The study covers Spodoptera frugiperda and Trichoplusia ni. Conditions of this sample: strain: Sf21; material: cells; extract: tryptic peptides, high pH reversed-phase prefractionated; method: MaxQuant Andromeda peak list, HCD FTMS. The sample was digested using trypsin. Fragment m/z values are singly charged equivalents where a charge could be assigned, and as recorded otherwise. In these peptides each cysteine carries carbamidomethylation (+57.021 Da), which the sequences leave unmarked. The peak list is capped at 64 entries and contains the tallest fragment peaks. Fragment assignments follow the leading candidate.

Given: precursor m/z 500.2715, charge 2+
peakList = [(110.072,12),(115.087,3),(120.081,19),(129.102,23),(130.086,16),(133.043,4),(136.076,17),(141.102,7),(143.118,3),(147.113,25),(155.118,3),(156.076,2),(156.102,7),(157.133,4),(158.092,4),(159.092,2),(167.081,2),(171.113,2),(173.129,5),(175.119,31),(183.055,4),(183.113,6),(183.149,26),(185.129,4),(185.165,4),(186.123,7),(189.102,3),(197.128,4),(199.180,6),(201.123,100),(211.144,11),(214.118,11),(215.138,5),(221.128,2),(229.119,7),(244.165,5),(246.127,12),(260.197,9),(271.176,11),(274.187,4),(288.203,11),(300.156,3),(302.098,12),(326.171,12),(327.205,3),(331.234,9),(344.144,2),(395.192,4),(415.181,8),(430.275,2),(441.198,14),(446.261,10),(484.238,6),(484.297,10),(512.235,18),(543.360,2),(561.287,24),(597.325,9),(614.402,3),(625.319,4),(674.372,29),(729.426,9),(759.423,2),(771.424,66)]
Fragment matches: 147.113 [y(1) +K] | 260.197 [y(2) +L] | 331.234 [y(3) +A] | 446.261 [y(4) +D] | 561.287 [y(5) +D] | 674.372 [y(6) +L] | 771.424 [y(7) +P] | 229.119 [b(2) +DI] | 326.171 [b(3) +P] | 129.102 [y(1)-H2O] | 130.086 [y(1)-NH3] | 201.123 [a(2)] | 157.133 [internal-AL-CO] | 183.149 [internal-IP-CO] | 185.129 [internal-AL] | 211.144 [internal-IP] | 300.156 [internal-DAL] | 302.098 [internal-DDA] | 344.144 [internal-LDD] | 415.181 [internal-LDDA] | 441.198 [internal-PLDD] | 512.235 [internal-PLDDA] | 625.319 [internal-PLDDAL]
Rank 1: DIPLDDALK
Match confidence: 99%
Mods: none; Calculated monoisotopic mass: 998.5284 Da; Precursor error: +0.0 ppm; Explained intensity: 62%; Backbone bonds with an ion: 7 of 8; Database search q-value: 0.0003; Measured neutral mass: 998.528 Da